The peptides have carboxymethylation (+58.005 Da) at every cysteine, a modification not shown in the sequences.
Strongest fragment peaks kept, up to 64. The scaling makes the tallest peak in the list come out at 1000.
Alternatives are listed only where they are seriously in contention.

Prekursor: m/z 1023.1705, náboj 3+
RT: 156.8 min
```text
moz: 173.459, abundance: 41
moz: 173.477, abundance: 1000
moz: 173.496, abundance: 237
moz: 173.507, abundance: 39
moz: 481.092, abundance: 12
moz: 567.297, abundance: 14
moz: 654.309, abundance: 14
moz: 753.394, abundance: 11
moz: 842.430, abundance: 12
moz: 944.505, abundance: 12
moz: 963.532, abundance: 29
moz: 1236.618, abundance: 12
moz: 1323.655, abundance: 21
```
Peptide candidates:
  DVQETVGLPVVFECAVSGSEPISVSWFK | toss-up, 60%
Measured neutral mass: 3066.490 Da
Annotation:
567.297	y4+
654.309	b6-H2O+
753.394	y6+
842.430	b8+
963.532	y8+
1236.618	y11+
1323.655	y12+

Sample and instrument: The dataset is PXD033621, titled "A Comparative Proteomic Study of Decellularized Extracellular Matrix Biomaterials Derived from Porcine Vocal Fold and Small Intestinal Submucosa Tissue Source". The sample comes from Sus scrofa. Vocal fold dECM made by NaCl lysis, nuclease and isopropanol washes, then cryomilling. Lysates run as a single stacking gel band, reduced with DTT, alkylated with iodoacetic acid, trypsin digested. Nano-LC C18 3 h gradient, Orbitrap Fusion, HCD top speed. Conditions of this sample: material: vocal fold; treatment: native (not decellularized). Digestion protease: trypsin. Tandem mass spectra were obtained on Orbitrap Fusion.